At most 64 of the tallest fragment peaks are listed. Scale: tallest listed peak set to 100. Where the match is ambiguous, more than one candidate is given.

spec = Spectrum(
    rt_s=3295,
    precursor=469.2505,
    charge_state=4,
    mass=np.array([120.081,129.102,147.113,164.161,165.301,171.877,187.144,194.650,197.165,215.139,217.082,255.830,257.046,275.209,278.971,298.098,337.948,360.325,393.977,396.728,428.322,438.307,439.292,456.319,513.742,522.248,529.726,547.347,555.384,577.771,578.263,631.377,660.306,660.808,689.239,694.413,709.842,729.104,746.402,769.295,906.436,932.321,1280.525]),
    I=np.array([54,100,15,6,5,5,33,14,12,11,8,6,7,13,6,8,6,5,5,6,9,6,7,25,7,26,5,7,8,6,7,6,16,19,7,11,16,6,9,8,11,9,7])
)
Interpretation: KLTLVFEHC[+57.0215]DQDLKK (99%)
Mods: carbamidomethylation on C9
Chemical formula: C83H136N22O25S
Monoisotopic mass: 1872.9768 Da
Error: -2.1 ppm
Matched intensity: 76%
Cleavages seen: 9 of 14
Taxon: Trichoplusia ni
Matched peaks:
m/z 120.081: F immonium
m/z 129.102: y1-H2O
m/z 147.113: y1
m/z 187.144: int LT-CO
m/z 194.650: y3++
m/z 215.139: int LT
m/z 275.209: y2
m/z 298.098: int HC[+57.0215]
m/z 428.322: a4
m/z 438.307: b4-H2O
m/z 439.292: b4-NH3
m/z 456.319: b4
m/z 513.742: y8-NH3++
m/z 522.248: y8++
m/z 555.384: b5
m/z 577.771: y9-H2O++
m/z 578.263: y9-NH3++
m/z 631.377: y5
m/z 660.306: y10++
m/z 660.808: y10++ isotope
m/z 709.842: y11++
m/z 746.402: y6
m/z 906.436: y7

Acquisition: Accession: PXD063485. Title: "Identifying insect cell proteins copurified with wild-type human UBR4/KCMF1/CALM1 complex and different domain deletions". Organism(s): Trichoplusia ni. Complexes overexpressed in High Five cells, purified by HisTrap and size-exclusion chromatography; in-solution urea denaturation, DTT/IAA, digestion with trypsin, LysC or AspN (semi-specific N-terminal search); Orbitrap Exploris 480. Recorded for this sample: strain: High Five cells; material: purified recombinant human UBR4/KCMF1/CALM1 complex with copurified insect proteins; extract: HisTrap affinity and size-exclusion purification. Protein digestion was performed with trypsin. Run on Orbitrap Exploris 480, fragmented with HCD.